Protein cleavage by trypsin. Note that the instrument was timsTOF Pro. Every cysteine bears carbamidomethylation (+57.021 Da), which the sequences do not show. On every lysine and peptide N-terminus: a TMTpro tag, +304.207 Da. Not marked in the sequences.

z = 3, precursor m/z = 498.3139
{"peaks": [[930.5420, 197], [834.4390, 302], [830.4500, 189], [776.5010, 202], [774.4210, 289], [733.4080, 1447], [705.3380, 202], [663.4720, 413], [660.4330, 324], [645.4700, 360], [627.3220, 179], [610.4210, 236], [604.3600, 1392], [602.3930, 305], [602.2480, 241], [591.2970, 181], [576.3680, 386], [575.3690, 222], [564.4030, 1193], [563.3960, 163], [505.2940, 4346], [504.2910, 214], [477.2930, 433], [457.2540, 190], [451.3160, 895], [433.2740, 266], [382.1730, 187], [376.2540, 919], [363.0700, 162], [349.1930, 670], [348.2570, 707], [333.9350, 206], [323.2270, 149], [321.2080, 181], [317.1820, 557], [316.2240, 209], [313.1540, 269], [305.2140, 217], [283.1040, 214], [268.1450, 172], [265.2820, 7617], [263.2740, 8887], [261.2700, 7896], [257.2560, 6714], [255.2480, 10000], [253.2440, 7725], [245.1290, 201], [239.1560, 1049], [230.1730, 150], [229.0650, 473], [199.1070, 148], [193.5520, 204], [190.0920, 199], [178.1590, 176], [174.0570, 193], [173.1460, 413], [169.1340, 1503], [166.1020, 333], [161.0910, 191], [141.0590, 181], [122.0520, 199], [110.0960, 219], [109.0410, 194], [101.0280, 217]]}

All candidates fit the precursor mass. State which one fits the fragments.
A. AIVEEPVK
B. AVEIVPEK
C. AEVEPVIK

The answer is C.

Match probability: 99%
Assigned peaks: 305.2140: cleaved tag, 348.2570: a1, 376.2540: b1, 451.3160: y1, 477.2930: a2, 505.2940: b2, 564.4030: y2, 576.3680: a3, 604.3600: b3, 663.4720: y3, 733.4080: b4, 830.4500: b5